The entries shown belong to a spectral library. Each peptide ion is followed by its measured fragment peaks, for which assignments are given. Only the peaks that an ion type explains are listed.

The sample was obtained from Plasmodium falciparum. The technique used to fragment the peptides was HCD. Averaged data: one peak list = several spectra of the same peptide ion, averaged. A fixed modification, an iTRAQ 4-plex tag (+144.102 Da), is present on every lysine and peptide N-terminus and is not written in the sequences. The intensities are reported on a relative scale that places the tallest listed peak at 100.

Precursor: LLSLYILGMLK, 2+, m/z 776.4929
136.076 -> 22 (imm(Y));
145.108 -> 37 (cleaved tag);
199.181 -> 5 (internal IL-CO);
201.124 -> 6 (internal LS);
227.176 -> 4 (internal IL);
230.198 -> 23 (a1);
249.160 -> 6 (internal LY-CO);
258.194 -> 46 (b1);
277.156 -> 6 (internal LY);
284.197 -> 4 (internal ILG);
291.216 -> 100 (y1);
302.153 -> 5 (internal LGM);
343.283 -> 4 (a2);
364.186 -> 8 (internal SLY);
371.279 -> 25 (b2);
404.300 -> 66 (y2);
430.316 -> 7 (a3);
440.300 -> 60 (b3-H2O);
458.310 -> 52 (b3);
477.272 -> 6 (internal LSLY);
535.341 -> 21 (y3);
543.400 -> 14 (a4);
553.384 -> 62 (b4-H2O);
571.395 -> 41 (b4);
592.363 -> 90 (y4);
705.446 -> 70 (y5);
818.531 -> 41 (y6);
847.544 -> 25 (b6);
960.628 -> 7 (b7);
981.594 -> 46 (y7);
1017.649 -> 8 (b8);
1094.678 -> 15 (y8);
1181.712 -> 26 (y9);
1294.795 -> 18 (y10)
P(correct): 0.99

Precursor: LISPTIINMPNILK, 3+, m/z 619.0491
145.108 -> 21 (cleaved tag);
183.113 -> 4 (internal IS-H2O);
184.108 -> 6 (internal PN-CO);
197.129 -> 3 (internal TI-H2O);
199.108 -> 4 (internal PT);
199.181 -> 5 (internal II-CO);
200.139 -> 7 (internal IN-CO);
201.123 -> 4 (internal IS);
212.103 -> 55 (internal PN);
215.139 -> 3 (internal TI);
227.176 -> 3 (internal II);
228.134 -> 22 (internal IN);
230.198 -> 6 (a1);
258.193 -> 19 (b1);
286.140 -> 2 (internal SPT);
291.215 -> 100 (y1);
325.187 -> 27 (internal PNI);
341.219 -> 3 (internal IIN);
364.743 -> 12 (y5^2);
399.224 -> 2 (internal ISPT);
404.299 -> 75 (y2);
440.300 -> 24 (b3-H2O);
458.310 -> 48 (b3);
517.384 -> 21 (y3);
539.320 -> 2 (internal PTIIN);
631.427 -> 17 (y4);
638.401 -> 51 (b5-H2O);
711.456 -> 3 (y5-NH3);
728.480 -> 58 (y5);
741.502 -> 9 (a6);
751.485 -> 20 (b6-H2O);
769.495 -> 24 (b6);
859.521 -> 4 (y6);
882.580 -> 6 (b7);
973.564 -> 4 (y7);
996.624 -> 5 (b8)
P(correct): 0.99

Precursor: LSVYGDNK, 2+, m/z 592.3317
136.076 -> 13 (imm(Y));
145.109 -> 21 (cleaved tag);
258.193 -> 10 (b1);
291.215 -> 34 (y1);
345.226 -> 7 (b2);
388.231 -> 37 (y2-NH3);
405.257 -> 100 (y2);
416.298 -> 20 (a3);
426.284 -> 19 (b3-H2O);
444.294 -> 15 (b3);
520.285 -> 10 (y3);
577.305 -> 49 (y4);
579.361 -> 8 (a4);
583.326 -> 16 (prec-H2O^2);
607.357 -> 15 (b4);
740.369 -> 51 (y5);
779.406 -> 24 (b6);
839.438 -> 11 (y6);
909.451 -> 4 (y7-NH3);
926.470 -> 36 (y7)
P(correct): 0.99

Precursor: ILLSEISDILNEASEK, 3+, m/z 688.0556
145.108 -> 20 (cleaved tag);
183.113 -> 7 (internal LS-H2O);
199.071 -> 6 (internal SE-H2O);
199.180 -> 5 (internal LL-CO);
201.123 -> 12 (internal LS);
203.066 -> 5 (internal SD);
216.098 -> 6 (internal NE-CO);
217.082 -> 6 (internal SE);
226.082 -> 8 (internal NE-H2O);
227.176 -> 4 (internal LL);
228.134 -> 11 (internal LN);
229.118 -> 7 (internal DI);
230.198 -> 6 (a1);
244.092 -> 15 (internal NE);
258.193 -> 14 (b1);
291.215 -> 76 (y1);
298.139 -> 7 (internal ISD-H2O);
315.129 -> 5 (internal NEA);
316.150 -> 8 (internal ISD);
357.176 -> 5 (internal LNE);
371.277 -> 29 (b2);
402.247 -> 14 (y2-H2O);
420.257 -> 27 (y2);
456.366 -> 10 (a3);
484.362 -> 48 (b3);
489.279 -> 5 (y3-H2O);
507.289 -> 72 (y3);
553.383 -> 19 (b4-H2O);
560.316 -> 7 (y4-H2O);
571.393 -> 20 (b4);
578.326 -> 65 (y4);
672.441 -> 6 (a5);
682.426 -> 32 (b5-H2O);
700.436 -> 100 (b5);
707.369 -> 27 (y5);
803.399 -> 4 (y6-H2O);
804.386 -> 14 (y6-NH3);
813.520 -> 30 (b6);
821.411 -> 45 (y6);
882.543 -> 6 (b7-H2O);
900.552 -> 8 (b7);
917.470 -> 10 (y7-NH3);
934.496 -> 20 (y7);
997.568 -> 15 (b8-H2O);
1128.663 -> 10 (b9)
P(correct): 0.99

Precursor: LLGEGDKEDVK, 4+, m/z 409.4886
102.056 -> 20 (imm(E));
145.109 -> 48 (cleaved tag);
230.199 -> 9 (a1);
258.194 -> 19 (b1);
291.217 -> 100 (y1);
371.280 -> 8 (b2);
390.286 -> 31 (y2);
428.303 -> 17 (b3);
445.253 -> 3 (internal GDK);
453.782 -> 9 (y5^2);
505.314 -> 6 (y3);
517.278 -> 8 (internal DKE);
539.807 -> 6 (y7^2);
557.347 -> 5 (b4)
P(correct): 0.99